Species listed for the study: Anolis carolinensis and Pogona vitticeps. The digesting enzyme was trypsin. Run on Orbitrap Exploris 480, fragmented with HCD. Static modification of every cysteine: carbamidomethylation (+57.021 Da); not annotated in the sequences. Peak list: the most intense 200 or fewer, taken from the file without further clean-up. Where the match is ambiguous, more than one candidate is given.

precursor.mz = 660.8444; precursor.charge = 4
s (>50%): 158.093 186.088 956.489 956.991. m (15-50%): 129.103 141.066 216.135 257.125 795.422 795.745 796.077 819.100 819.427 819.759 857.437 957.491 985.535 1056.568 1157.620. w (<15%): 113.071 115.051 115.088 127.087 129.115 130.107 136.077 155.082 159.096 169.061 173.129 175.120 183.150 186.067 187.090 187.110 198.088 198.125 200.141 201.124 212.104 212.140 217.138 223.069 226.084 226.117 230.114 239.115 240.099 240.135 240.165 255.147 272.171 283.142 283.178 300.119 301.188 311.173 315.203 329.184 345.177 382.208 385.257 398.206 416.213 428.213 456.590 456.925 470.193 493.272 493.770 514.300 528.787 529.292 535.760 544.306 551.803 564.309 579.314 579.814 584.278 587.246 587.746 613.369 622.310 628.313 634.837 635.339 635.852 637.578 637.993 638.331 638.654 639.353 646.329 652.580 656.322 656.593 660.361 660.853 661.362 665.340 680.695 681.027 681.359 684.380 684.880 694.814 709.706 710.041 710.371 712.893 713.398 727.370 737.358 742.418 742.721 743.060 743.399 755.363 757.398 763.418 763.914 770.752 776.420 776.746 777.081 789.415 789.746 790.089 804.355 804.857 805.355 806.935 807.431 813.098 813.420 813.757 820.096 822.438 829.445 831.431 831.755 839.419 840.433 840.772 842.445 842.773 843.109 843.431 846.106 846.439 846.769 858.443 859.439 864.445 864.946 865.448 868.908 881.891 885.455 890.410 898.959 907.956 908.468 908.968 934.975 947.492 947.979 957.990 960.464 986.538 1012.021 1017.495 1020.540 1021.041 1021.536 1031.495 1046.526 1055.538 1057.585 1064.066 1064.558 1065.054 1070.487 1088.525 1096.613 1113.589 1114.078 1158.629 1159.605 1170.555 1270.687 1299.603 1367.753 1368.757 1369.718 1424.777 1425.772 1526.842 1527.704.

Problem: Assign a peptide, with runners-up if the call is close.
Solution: NAAGTVSKPSDSTGPITAKDEVELPR
Match confidence: near certain, 99%

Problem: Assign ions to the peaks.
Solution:
* 175.12 = y1+
* 272.17 = y2+
* 385.26 = y3+
* 514.30 = y4+
* 613.37 = y5+
* 742.42 = y6+
* 857.44 = y7+
* 985.54 = y8+
* 493.27 = y8++
* 329.18 = y8+++
* 1056.57 = y9+
* 528.79 = y9++
* 1157.62 = y10+
* 579.31 = y10++
* 1270.69 = y11+
* 635.85 = y11++
* 1367.75 = y12+
* 684.38 = y12++
* 456.59 = y12+++
* 1424.78 = y13+
* 712.89 = y13++
* 763.42 = y14++
* 806.94 = y15++
* 864.45 = y16++
* 907.96 = y17++
* 956.49 = y18++
* 637.99 = y18+++
* 1020.54 = y19++
* 680.70 = y19+++
* 1064.07 = y20++
* 709.71 = y20+++
* 1113.59 = y21++
* 742.72 = y21+++
* 776.42 = y22+++
* 795.42 = y23+++
* 819.10 = y24+++
* 842.77 = y25+++
* 186.09 = b2+
* 257.13 = b3+
* 255.15 = y2-NH3+
* 839.42 = y7-H2O+
* 898.96 = y17-H2O++
* 947.49 = y18-H2O++
* 947.98 = y18-NH3++
* 1012.02 = y19-NH3++
* 169.06 = b2-NH3+
* 239.12 = b3-H2O+
* 240.10 = b3-NH3+
* 584.28 = b7-NH3+
* 1055.54 = b22-NH3++
* 158.09 = a2+
* 656.59 = precursor-NH3++++
* 127.09 = internal GP-CO
* 155.08 = internal GP
* 173.13 = internal TV-CO
* 187.11 = internal VS
* 198.13 = internal SK-H2O
* 200.14 = internal AK
* 201.12 = internal TV
* 212.10 = internal AGT-H2O
* 216.14 = internal SK
* 230.11 = internal AGT
* 283.18 = internal TAK-H2O
* 300.12 = internal PSD
* 301.19 = internal TAK
* 315.20 = internal VSK
* 345.18 = internal GTVS
* 416.21 = internal TAKD
* 428.21 = internal KPSD
* 129.12 = immonium R
* 159.10 = a2+ 13C
* 187.09 = b2+ 13C
* 217.14 = internal SK 13C
* 456.93 = y12+++ 13C
* 493.77 = y8++ 13C
* 529.29 = y9++ 13C
* 579.81 = y10++ 13C
* 638.33 = y18+++ 13C
* 681.03 = y19+++ 13C
* 681.36 = y19+++ 13C2
* 684.88 = y12++ 13C
* 710.04 = y20+++ 13C
* 710.37 = y20+++ 13C2
* 713.40 = y13++ 13C
* 743.06 = y21+++ 13C
* 743.40 = y21+++ 13C2
* 763.91 = y14++ 13C
* 807.43 = y15++ 13C
* 819.43 = y24+++ 13C
* 819.76 = y24+++ 13C2
* 820.10 = y24+++ 13C3
* 843.11 = y25+++ 13C
* 858.44 = y7+ 13C
* 859.44 = y7+ 13C2
* 864.95 = y16++ 13C
* 865.45 = y16++ 13C2
* 956.99 = y18++ 13C
* 957.49 = y18++ 13C2
* 957.99 = y18++ 13C3
* 986.54 = y8+ 13C
* 1021.04 = y19++ 13C
* 1021.54 = y19++ 13C2
* 1158.63 = y10+ 13C
* 1368.76 = y12+ 13C
* 1425.77 = y13+ 13C

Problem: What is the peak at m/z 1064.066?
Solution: m/z 1064.066 represents y20++, namely the last 20 residues (SKPSDSTGPITAKDEVELPR), charge 2+.

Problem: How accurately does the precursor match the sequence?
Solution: Expected m/z 660.8423; deviation +3.1 ppm.